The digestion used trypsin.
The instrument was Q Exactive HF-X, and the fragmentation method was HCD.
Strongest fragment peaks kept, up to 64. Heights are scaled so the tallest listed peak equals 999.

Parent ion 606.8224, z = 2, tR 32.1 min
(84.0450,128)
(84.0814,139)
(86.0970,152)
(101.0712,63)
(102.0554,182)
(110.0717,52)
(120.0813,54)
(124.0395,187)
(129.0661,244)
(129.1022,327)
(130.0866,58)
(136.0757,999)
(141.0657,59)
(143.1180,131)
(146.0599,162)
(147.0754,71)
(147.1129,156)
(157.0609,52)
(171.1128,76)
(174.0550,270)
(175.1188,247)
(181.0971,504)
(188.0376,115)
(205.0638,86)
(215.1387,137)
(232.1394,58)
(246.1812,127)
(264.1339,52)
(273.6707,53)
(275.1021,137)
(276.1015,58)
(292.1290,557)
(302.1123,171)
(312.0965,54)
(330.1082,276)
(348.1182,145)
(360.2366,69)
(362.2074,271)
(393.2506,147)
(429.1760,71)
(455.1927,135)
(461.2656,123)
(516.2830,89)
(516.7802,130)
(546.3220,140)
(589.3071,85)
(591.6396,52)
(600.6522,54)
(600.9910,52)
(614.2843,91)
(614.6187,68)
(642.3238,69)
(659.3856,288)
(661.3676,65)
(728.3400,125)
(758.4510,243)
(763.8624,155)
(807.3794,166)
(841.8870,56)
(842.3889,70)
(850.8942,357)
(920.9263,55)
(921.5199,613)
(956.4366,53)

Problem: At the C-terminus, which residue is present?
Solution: R = arginine.

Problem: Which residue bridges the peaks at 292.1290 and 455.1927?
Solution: The separation is 163.0637, consistent with tyrosine (Y) at residue mass 163.0633.

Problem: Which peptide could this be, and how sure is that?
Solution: YQYVINKER
Chance of being right: 0.95
Also possible: none close

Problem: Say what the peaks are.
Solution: 136.0757 [imm. Y], 921.5199 [y7], 292.1290 [b2], 659.3856 [y5], 175.1188 [y1], 758.4510 [y6], 102.0554 [imm. E], 86.0970 [imm. L/I], 84.0814 [imm. K-NH3], 275.1021 [b2-NH3], 455.1927 [b3], 516.7802 [y8-NH3 2+], 84.0450 [imm. E-H2O], 461.2656 [y7 2+], 516.2830 [y8-H2O 2+], 101.0712 [imm. Q], 264.1339 [a2]

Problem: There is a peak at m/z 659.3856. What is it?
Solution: m/z 659.3856 is labelled y5, which refers to the last 5 residues (INKER), charge 1+.

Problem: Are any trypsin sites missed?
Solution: 1 in total, after K7.